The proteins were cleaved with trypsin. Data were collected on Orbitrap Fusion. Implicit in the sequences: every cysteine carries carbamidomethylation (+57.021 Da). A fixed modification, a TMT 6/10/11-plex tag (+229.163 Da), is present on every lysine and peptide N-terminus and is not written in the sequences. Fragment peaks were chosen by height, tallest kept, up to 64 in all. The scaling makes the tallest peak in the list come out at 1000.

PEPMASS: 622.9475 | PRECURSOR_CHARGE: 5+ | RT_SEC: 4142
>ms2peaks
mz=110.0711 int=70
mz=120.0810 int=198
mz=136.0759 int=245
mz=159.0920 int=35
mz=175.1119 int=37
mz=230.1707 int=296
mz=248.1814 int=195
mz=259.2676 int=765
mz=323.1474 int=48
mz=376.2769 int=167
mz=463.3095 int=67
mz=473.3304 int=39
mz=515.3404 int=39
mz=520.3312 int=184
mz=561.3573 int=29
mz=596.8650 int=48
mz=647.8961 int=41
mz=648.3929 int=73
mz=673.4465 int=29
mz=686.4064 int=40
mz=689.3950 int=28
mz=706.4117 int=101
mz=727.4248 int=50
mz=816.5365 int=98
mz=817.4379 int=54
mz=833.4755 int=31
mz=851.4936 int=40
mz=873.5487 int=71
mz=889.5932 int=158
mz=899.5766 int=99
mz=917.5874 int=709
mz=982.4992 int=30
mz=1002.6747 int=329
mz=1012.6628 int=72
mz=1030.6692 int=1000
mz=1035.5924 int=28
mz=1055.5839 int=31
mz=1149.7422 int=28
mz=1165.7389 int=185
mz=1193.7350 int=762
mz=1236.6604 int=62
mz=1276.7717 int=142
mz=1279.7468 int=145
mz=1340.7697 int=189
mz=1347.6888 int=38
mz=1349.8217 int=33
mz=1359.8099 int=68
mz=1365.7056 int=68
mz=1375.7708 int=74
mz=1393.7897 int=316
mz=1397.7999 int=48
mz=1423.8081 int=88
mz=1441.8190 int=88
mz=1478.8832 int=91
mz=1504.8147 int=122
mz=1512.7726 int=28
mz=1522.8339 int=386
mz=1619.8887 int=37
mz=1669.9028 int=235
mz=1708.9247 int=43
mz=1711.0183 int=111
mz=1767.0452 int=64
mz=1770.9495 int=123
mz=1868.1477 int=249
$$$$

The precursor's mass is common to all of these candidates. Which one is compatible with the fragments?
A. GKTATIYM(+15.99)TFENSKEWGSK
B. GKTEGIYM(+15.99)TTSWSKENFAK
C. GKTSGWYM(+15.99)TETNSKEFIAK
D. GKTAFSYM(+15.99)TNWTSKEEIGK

The answer is A. Match counts for b and y ions: 16 for A, 1 for B, 1 for C and 3 for D.

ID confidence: very high
Matched peaks: 120.08 -> imm F; 136.08 -> imm Y; 159.09 -> imm W; 230.17 -> tag ion; 376.28 -> y1; 463.31 -> y2; 520.33 -> y3; 596.87 -> y6^2; 706.41 -> y4; 816.54 -> b4; 817.44 -> y5-H2O; 889.59 -> a5; 899.58 -> b5-H2O; 917.59 -> b5; 1002.67 -> a6; 1012.66 -> b6-H2O; 1030.67 -> b6; 1165.74 -> a7; 1193.74 -> b7; 1276.77 -> b8-CH4SO; 1279.75 -> y7; 1340.77 -> b8; 1375.77 -> y8-H2O; 1393.79 -> y8; 1423.81 -> b9-H2O; 1441.82 -> b9; 1504.81 -> y9-H2O; 1522.83 -> y9; 1669.90 -> y10; 1770.95 -> y11